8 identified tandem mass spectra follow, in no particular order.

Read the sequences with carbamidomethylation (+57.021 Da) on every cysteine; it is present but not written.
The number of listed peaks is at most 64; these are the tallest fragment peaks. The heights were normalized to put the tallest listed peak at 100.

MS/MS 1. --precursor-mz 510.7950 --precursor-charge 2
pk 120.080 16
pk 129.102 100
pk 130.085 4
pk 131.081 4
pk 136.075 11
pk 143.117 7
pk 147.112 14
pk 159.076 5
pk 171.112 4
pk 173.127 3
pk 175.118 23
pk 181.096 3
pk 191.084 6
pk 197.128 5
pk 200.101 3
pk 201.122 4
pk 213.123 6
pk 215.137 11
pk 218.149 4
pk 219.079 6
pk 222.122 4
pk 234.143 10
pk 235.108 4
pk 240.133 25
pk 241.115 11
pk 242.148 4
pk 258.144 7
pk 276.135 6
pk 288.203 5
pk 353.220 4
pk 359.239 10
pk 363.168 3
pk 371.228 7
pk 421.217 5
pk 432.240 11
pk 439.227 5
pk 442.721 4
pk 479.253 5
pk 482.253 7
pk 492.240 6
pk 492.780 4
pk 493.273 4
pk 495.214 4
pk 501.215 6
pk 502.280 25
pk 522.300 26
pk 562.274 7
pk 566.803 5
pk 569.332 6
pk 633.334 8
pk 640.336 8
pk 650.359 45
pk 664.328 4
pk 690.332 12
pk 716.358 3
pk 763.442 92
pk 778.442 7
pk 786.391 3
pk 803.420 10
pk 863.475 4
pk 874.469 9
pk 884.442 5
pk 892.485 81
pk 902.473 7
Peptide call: KEIQYAIR
P(correct): 99%
Could also be: none found
Modified residues: none | Mass error: -0.9 ppm | Source protein: Dynamin (dyn-1, P39055) | Precursor neutral mass: 1019.575 Da
Assigned peaks:
175.118 → y1
288.203 → y2
359.239 → y3
522.300 → y4
650.359 → y5
763.442 → y6
892.485 → y7
258.144 → b2
371.228 → b3
633.334 → y5-NH3
874.469 → y7-H2O
240.133 → b2-H2O
241.115 → b2-NH3
353.220 → b3-H2O
716.358 → b6-NH3
502.280 → prec-NH3^2+
235.108 → internal-YA
242.148 → internal-IQ
136.075 → imm(Y)

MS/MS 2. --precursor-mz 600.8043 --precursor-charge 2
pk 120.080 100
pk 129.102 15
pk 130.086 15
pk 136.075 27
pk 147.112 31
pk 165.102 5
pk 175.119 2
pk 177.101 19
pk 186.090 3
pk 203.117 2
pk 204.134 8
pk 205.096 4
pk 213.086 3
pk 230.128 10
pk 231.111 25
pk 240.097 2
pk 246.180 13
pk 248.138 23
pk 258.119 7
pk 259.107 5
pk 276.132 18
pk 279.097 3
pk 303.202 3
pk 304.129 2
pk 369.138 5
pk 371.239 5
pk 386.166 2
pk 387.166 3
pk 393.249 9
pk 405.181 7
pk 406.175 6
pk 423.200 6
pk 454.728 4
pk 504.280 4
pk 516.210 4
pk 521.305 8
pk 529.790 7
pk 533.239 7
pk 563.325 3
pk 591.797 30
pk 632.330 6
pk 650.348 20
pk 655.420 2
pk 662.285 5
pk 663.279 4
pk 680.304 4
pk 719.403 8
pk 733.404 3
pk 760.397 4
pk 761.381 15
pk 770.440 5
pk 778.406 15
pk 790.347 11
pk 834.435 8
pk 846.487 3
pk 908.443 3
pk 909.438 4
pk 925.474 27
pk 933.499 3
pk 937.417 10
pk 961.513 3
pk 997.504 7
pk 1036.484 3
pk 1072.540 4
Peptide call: QFFQEQFVK
P(correct): 99%
Could also be: none found
Modified residues: none | Mass error: -2.9 ppm | Source protein: Protein edg-1 (edg-1, Q17436) | Precursor neutral mass: 1199.594 Da
Assigned peaks:
147.112 → y1
246.180 → y2
393.249 → y3
521.305 → y4
650.348 → y5
778.406 → y6
925.474 → y7
1072.540 → y8
276.132 → b2
423.200 → b3
680.304 → b5
129.102 → y1-H2O
130.086 → y1-NH3
504.280 → y4-NH3
760.397 → y6-H2O
761.381 → y6-NH3
908.443 → y7-NH3
454.728 → y7-NH3^2+
259.107 → b2-NH3
406.175 → b3-NH3
662.285 → b5-H2O
663.279 → b5-NH3
790.347 → b6-H2O
937.417 → b7-H2O
1036.484 → b8-H2O
248.138 → a2
591.797 → prec-H2O^2+
386.166 → internal-QEQ
120.080 → imm(F)

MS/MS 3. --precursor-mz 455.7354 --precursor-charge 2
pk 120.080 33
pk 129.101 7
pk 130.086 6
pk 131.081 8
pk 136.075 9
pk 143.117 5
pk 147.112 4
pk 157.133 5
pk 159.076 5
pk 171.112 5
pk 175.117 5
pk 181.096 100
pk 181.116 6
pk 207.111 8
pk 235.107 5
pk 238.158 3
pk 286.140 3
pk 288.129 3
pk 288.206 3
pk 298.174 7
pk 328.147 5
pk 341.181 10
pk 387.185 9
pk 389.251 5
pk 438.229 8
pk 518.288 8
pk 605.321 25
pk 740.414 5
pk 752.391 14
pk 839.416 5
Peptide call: ASFSEITR
P(correct): 99%
Could also be: none found
Modified residues: none | Mass error: +0.7 ppm | Source protein: Histone deacetylase (hda-3, G5ECH0) | Precursor neutral mass: 909.456 Da
Assigned peaks:
175.117 → y1
389.251 → y3
518.288 → y4
605.321 → y5
752.391 → y6
839.416 → y7
159.076 → b2
288.129 → b3-H2O
131.081 → a2
120.080 → imm(F)

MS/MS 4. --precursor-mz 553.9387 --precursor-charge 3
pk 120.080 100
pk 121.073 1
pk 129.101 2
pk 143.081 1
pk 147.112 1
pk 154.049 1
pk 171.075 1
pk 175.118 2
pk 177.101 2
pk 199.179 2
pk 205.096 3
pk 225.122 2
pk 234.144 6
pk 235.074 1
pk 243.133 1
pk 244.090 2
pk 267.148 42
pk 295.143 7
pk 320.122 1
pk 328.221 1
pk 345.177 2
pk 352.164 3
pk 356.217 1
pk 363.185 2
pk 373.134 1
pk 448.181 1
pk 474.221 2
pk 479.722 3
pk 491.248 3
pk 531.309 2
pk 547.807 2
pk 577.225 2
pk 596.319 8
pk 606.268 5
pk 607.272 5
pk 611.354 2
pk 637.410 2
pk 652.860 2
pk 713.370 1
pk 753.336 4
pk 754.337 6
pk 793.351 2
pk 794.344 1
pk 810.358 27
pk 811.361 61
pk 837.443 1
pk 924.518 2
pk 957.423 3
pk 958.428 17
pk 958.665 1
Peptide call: SM[+15.9949]DSEAVAELHSVLR
P(correct): 90%
Could also be: none found
Modified residues: oxidation on M2 | Mass error: +0.5 ppm | Source protein: 1-phosphatidylinositol-5-phosphate 4-kinase (ppk-2, Q9BL73) | Precursor neutral mass: 1658.794 Da
Assigned peaks:
175.118 → y1
611.354 → y5
924.518 → y8
713.370 → y13^2+
235.074 → b2
171.075 → b2-CH4SO
373.134 → b4-CH4SO

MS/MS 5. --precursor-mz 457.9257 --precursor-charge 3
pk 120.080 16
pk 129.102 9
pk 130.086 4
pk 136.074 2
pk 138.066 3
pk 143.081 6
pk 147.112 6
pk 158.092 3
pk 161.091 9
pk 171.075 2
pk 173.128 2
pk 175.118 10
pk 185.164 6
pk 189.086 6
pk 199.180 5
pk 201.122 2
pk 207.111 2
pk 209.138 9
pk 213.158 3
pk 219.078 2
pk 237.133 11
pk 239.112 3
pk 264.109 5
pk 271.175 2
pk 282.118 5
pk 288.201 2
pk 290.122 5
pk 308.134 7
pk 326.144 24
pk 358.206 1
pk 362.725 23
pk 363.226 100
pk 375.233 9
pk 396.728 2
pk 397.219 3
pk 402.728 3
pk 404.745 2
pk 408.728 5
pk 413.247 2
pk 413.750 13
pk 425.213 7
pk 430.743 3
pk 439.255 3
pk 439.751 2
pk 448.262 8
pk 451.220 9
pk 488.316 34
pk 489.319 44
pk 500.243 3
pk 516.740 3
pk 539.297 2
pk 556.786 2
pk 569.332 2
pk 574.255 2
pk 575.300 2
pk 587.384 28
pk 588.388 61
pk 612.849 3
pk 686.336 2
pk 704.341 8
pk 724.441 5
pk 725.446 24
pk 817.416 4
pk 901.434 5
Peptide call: FSKEEHIQLIK
P(correct): 90%
Could also be: none found
Modified residues: none | Mass error: -0.4 ppm | Source protein: Proteasome activator complex subunit 4 (C14C10.5, Q17971) | Precursor neutral mass: 1370.755 Da
Assigned peaks:
147.112 → y1
569.332 → y9^2+
612.849 → y10^2+
500.243 → b8^2+
556.786 → b9^2+
129.102 → y1-H2O
130.086 → y1-NH3
207.111 → a2
120.080 → imm(F)

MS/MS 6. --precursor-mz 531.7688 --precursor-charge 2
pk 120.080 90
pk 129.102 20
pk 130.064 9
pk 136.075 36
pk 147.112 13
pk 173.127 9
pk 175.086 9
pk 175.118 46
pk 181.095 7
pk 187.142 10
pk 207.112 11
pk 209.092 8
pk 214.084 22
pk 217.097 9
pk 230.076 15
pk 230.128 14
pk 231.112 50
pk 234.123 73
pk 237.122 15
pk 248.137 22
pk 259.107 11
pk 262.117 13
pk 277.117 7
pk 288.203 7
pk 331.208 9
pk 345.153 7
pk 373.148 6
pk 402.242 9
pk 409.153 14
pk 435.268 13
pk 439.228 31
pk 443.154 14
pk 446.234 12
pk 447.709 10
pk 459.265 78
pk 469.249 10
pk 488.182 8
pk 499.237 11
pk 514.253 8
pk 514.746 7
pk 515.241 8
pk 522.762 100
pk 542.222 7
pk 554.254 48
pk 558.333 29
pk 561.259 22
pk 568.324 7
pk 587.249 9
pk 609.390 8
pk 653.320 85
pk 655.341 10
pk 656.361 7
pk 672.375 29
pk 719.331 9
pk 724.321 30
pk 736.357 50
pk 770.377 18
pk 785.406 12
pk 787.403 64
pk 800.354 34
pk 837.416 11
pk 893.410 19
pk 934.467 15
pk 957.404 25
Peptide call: QFDNVGNLR
P(correct): 99%
Could also be: none found
Modified residues: none | Mass error: -2.2 ppm | Source protein: Neprilysin-1 (nep-1, Q18673) | Precursor neutral mass: 1061.523 Da
Assigned peaks:
175.118 → y1
288.203 → y2
402.242 → y3
459.265 → y4
558.333 → y5
672.375 → y6
787.403 → y7
934.467 → y8
770.377 → y7-NH3
259.107 → b2-NH3
373.148 → b3-H2O
587.249 → b5-NH3
248.137 → a2
522.762 → prec-H2O^2+
120.080 → imm(F)

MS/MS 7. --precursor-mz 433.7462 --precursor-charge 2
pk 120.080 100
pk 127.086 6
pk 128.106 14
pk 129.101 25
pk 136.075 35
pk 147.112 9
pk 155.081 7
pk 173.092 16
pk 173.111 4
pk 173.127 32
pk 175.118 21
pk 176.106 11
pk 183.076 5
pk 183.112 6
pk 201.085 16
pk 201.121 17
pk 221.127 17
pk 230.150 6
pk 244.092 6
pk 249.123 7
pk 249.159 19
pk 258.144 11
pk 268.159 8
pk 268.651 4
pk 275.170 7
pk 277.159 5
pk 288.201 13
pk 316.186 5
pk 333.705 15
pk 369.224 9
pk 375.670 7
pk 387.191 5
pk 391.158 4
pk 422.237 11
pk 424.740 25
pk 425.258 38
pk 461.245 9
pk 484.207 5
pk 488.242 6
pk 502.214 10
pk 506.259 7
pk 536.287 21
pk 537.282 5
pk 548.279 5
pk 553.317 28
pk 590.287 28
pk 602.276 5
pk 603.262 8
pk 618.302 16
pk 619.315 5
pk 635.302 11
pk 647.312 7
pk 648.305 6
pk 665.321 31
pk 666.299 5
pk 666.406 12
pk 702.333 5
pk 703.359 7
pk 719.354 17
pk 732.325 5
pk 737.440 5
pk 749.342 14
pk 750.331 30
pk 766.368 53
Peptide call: EALQHLR
P(correct): 99%
Could also be: none found
Modified residues: none | Mass error: +1.0 ppm | Source protein: E3 ubiquitin-protein ligase kcmf-1 (kcmf-1, P34664) | Precursor neutral mass: 865.478 Da
Assigned peaks:
175.118 → y1
288.201 → y2
425.258 → y3
553.317 → y4
277.159 → y4^2+
666.406 → y5
333.705 → y5^2+
737.440 → y6
369.224 → y6^2+
201.085 → b2
536.287 → y4-NH3
268.651 → y4-NH3^2+
183.076 → b2-H2O
173.092 → a2
424.740 → prec-H2O^2+

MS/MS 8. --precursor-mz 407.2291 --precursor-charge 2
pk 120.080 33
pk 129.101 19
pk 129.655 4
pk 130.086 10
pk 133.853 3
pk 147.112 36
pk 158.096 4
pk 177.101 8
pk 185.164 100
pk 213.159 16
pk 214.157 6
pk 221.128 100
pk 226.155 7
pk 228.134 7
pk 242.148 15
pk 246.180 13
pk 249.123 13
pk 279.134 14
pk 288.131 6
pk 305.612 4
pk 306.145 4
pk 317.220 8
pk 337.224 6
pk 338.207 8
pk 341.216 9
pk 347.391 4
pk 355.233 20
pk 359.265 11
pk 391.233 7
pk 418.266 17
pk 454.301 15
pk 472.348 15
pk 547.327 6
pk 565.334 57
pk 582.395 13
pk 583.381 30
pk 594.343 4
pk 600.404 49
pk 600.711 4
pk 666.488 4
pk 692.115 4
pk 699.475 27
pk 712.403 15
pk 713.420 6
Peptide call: TFFTGLK
P(correct): 99%
Could also be: none found
Modified residues: none | Mass error: +0.5 ppm | Source protein: RRM domain-containing protein (rbm-12, Q9U304) | Precursor neutral mass: 812.444 Da
Assigned peaks:
147.112 → y1
317.220 → y3
418.266 → y4
565.334 → y5
712.403 → y6
249.123 → b2
129.101 → y1-H2O
130.086 → y1-NH3
547.327 → y5-H2O
221.128 → a2
306.145 → internal-FTG
120.080 → imm(F)

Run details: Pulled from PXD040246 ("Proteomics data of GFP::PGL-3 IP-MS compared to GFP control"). The sample originates from Caenorhabditis elegans. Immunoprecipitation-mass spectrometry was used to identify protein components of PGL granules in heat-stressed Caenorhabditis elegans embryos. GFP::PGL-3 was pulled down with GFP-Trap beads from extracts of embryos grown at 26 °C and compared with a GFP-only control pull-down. Conditions of this sample: material: embryos; treatment: heat stress (26 °C); extract: GFP-Trap immunoprecipitation. Digestion: trypsin. The spectra come from Orbitrap Exploris 480, and fragmentation was by HCD.